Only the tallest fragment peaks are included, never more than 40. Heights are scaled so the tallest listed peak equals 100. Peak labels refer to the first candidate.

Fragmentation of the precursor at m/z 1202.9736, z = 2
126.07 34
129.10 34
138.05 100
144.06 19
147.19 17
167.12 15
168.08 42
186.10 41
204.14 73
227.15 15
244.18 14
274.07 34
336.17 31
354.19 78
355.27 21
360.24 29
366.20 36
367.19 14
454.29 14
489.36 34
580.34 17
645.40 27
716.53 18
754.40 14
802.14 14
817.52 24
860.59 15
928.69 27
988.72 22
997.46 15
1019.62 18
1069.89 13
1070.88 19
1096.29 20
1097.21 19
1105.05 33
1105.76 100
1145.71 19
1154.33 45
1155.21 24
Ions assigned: nothing assigned
First choice: unknown

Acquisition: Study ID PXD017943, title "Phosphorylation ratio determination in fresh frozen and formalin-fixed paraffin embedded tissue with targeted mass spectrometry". The sample comes from Homo sapiens. Instrument used: Orbitrap Fusion Lumos. The fragment scans are low resolution (about ±0.5 m/z).